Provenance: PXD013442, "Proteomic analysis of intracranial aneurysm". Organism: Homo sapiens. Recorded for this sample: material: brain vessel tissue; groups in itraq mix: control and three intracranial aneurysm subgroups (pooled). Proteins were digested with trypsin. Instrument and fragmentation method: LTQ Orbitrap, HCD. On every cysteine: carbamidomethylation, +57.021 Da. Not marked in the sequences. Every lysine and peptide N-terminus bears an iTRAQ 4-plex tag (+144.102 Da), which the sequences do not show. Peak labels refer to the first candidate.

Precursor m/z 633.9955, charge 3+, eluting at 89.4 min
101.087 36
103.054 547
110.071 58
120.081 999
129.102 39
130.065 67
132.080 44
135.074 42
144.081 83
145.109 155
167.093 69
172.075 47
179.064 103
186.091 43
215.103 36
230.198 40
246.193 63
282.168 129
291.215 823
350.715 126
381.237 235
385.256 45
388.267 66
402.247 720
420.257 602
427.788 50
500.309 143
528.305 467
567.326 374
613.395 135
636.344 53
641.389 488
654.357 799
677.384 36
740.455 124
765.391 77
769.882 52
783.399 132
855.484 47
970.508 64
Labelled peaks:
| m/z | ion |
|---|---|
| 120.081 | F immonium |
| 291.215 | y1 |
| 654.357 | y4 |
| 402.247 | y2-H2O |
| 420.257 | y2 |
| 641.389 | b4 |
| 528.305 | b3 |
| 567.326 | y3 |
| 381.237 | b2 |
| 145.109 | tag ion |
| 500.309 | a3 |
| 613.395 | a4 |
| 783.399 | y5 |
| 282.168 | b1 |
| 740.455 | b5 |
| 765.391 | y5-H2O |
| 970.508 | b7 |
| 110.071 | H immonium |
| 636.344 | y4-H2O |
| 855.484 | b6 |
| 215.103 | internal-VD |
Proposed peptide: HVFIVDDFESFEK
Reliability: secure
Precursor mass error: -0.6 ppm
Protein match: Collagen alpha-1(XII) chain (COL12A1, Q99715)
Observed mass: 1898.965 Da